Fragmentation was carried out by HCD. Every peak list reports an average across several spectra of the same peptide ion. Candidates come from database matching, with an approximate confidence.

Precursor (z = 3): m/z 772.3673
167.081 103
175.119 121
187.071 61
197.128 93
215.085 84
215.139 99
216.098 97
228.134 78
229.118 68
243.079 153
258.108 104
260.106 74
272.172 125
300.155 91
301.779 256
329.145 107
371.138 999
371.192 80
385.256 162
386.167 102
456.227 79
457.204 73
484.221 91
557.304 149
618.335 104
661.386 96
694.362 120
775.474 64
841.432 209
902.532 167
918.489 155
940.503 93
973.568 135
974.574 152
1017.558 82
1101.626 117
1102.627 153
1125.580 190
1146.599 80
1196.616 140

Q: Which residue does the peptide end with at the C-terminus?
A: Arginine, written R.

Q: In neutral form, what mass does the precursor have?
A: 2314.080 Da. Working: subtract the proton mass 1.00728 from the m/z, then multiply by 3.

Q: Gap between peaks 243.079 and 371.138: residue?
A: The spacing comes out at 128.059. That corresponds to glutamine (Q), residue mass 128.059.

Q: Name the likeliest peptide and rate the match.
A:
1. Q(pyro)MQIGEYTNAAGQVFHGDIPR - 99%

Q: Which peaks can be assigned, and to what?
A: 175.119 -> y1 +R, 272.172 -> y2 +P, 385.256 -> y3 +I, 557.304 -> y5 +GD, 694.362 -> y6 +H, 841.432 -> y7 +F, 940.503 -> y8 +V, 1125.580 -> y10 +GQ, 1196.616 -> y11 +A, 243.079 -> b2 +Q(pyro)M, 371.138 -> b3 +Q, 484.221 -> b4 +I, 215.085 -> a2, 456.227 -> a4, 187.071 -> int GE, 216.098 -> int TN, 228.134 -> int QV, 229.118 -> int DI, 260.106 -> int MQ, 300.155 -> int IGE

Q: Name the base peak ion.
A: That's b3 at m/z 371.138, in other words the first 3 residues (QMQ), charge 1+.

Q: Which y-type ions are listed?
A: y1, y2, y3, y5, y6, y7, y8, y10 and y11.